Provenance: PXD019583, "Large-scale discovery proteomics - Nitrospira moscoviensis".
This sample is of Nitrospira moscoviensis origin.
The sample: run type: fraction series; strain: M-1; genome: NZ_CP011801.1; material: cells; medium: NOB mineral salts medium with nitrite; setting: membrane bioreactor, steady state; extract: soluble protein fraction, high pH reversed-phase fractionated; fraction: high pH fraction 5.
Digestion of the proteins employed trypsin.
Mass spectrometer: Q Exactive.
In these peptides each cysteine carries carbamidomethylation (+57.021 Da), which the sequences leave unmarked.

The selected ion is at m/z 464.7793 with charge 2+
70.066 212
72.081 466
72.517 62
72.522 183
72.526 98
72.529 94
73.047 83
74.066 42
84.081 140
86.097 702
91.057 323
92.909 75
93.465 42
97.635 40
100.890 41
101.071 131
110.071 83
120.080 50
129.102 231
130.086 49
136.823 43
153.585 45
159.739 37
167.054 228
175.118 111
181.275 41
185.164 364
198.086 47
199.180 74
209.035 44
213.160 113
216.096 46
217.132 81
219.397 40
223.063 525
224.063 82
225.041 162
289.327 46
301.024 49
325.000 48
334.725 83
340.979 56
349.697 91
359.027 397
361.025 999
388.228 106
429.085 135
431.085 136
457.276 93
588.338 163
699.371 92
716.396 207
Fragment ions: 175.118 [y1], 388.228 [y3], 588.338 [y5], 716.396 [y6], 213.160 [b2], 699.371 [y6-NH3], 349.697 [y6-H2O++], 185.164 [a2], 72.081 [Imm-V], 86.097 [Imm-L/I], 101.071 [Imm-Q]
What it could be: {"IVQSIVNR": "probable"}
Formula: C40H73N13O12; Error: -6.6 ppm; Share of listed intensity explained: 32%; Backbone bonds with an ion: 4 of 7; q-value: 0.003; Organism: Nitrospira moscoviensis; Residues whose order the peaks leave open: I1-V2, S4-I5, V6-N7